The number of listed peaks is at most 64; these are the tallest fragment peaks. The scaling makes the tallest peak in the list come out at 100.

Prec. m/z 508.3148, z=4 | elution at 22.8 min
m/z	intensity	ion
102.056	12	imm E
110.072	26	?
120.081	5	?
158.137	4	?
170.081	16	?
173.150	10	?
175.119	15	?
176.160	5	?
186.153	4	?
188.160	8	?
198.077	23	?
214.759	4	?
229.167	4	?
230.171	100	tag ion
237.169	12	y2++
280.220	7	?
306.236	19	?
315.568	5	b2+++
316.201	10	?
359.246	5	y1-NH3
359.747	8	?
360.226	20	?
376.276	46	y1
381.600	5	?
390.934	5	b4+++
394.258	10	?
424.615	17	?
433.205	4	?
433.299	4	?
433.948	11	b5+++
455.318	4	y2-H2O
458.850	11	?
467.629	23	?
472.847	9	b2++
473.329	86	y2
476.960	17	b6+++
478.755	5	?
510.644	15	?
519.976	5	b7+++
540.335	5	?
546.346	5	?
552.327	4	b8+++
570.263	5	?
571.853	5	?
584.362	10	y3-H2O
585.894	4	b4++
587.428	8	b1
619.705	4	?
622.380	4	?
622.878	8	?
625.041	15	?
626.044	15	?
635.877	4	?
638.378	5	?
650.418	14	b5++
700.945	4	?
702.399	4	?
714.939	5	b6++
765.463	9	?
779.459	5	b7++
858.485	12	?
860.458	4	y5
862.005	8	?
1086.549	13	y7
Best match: (+229.16)-K(+229.16)K(+229.16)PEEEEPK(+229.16)
Assignment confidence: confident
Lower-ranked matches: none in contention
Modifications: a TMT 6/10/11-plex tag on the N-terminus, a TMT 6/10/11-plex tag on K1, a TMT 6/10/11-plex tag on K2 and a TMT 6/10/11-plex tag on K9 | Formula: C80[13C]16H160N16[15N]4O26 | Monoisotopic mass: 2029.2231 Da | Mass error: +3.4 ppm | Backbone bonds with an ion: 7 of 8 | From protein: Titin (Ttn, A2ASS6) | Residues: 12746-12754 | Taxon: Mus musculus | Order not fixed by the main ion series: P3-E4

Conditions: The analysed material came from Mus musculus. Proteomics of mouse muscle with chronic mTORC1 stimulation through muscle-specific Tsc1 deletion, with or without PKB/Akt stimulation, compared with controls. The study tests how mTORC1 drives ubiquitin-proteasome system stimulation and muscle atrophy. Sample details: material: skeletal muscle. Peptides were produced with trypsin as the protease. Instrument | Q Exactive HF.